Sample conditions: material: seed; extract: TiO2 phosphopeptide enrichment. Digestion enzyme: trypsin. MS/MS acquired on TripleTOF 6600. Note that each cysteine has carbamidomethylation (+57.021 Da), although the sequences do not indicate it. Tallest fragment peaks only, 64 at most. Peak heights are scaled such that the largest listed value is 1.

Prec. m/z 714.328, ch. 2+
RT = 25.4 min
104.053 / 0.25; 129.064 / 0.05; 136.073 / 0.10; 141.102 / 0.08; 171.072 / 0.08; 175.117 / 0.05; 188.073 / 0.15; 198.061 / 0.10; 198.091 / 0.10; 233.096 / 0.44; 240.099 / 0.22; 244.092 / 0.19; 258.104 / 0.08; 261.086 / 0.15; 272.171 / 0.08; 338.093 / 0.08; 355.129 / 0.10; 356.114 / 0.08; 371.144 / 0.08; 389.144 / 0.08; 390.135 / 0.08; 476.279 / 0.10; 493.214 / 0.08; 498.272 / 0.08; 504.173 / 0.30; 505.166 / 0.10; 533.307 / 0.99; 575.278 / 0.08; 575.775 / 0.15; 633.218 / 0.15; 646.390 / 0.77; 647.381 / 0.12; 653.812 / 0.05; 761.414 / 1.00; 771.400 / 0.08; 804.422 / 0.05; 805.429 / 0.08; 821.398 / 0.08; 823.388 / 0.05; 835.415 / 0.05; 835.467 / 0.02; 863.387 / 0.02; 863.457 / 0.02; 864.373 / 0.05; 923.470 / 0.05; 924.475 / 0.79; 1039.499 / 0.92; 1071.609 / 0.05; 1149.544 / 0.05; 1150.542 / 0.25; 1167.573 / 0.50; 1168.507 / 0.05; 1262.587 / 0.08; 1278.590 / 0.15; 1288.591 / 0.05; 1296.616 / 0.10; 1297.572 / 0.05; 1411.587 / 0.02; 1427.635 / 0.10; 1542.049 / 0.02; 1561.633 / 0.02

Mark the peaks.
y7	761.414
y5	533.307
y9	1039.499
y8	924.475
y6	646.390
y10	1167.573
a2	233.096
b4	504.173
imm M	104.053
y10-17	1150.542
internal QD	244.092
b2	261.086
y10-17^2+	575.775
y11-18	1278.590
y11	1296.616
y4	476.279
precursor	1427.635
b3-18	371.144
b3	389.144
y10-18^2+	575.278
y1	175.117
y10-18	1149.544

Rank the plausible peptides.
MEQDYDIGSTIR, probability 99%